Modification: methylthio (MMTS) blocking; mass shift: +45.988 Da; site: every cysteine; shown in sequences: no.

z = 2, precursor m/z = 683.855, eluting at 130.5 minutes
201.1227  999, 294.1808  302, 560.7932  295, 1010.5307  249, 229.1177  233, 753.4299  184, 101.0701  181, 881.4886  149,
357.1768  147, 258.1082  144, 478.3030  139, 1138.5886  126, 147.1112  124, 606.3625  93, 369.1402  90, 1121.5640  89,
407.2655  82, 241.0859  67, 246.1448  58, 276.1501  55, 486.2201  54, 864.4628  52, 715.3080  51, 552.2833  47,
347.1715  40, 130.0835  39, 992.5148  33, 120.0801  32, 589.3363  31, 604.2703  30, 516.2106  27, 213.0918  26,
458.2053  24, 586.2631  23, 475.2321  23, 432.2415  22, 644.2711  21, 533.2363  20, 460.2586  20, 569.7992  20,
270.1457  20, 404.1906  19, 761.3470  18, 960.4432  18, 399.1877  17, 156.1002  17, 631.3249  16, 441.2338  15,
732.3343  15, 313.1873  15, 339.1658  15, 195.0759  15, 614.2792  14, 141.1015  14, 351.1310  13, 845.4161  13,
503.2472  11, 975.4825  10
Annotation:
mz,ion
101.0701,Imm-Q
120.0801,Imm-F
147.1112,y1
201.1227,a2
229.1177,b2
258.1082,internal QE
294.1808,y2
313.1873,internal QAI
339.1658,b3-18
347.1715,internal FQA
357.1768,b3
404.1906,internal QFQ
407.2655,y3
460.2586,internal FQAI
475.2321,internal QFQA
478.3030,y4
486.2201,b4
533.2363,internal QEQF
560.7932,y9-18^2
569.7992,y9^2
589.3363,y5-17
606.3625,y5
614.2792,b5
753.4299,y6
761.3470,b6
864.4628,y7-17
881.4886,y7
960.4432,b8
992.5148,y8-18
1010.5307,y8
1121.5640,y9-17
1138.5886,y9
First choice: DIQEQFQAIFK
ID confidence: confident
Modified residues: none
Chemical formula: C63H95N15O19
Calculated monoisotopic mass: 1365.6929 Da
Backbone bonds with an ion: 9 of 10
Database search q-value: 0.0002

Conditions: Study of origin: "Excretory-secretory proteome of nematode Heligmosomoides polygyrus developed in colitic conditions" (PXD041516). The sample was obtained from Heligmosomoides polygyrus bakeri. The study compares the excretory-secretory proteins of Heligmosomoides polygyrus bakeri fourth-stage larvae, males and females, that developed in mice with dextran sulphate sodium-induced colitis or in untreated control mice. Larvae were collected six days after infection, cultured by sex, and their secreted proteins identified by LC-MS/MS. The sample: material: excretory-secretory products; time: L4 stage (6 days post infection). Proteolytic enzyme: trypsin. Which instrument? LTQ Orbitrap Elite.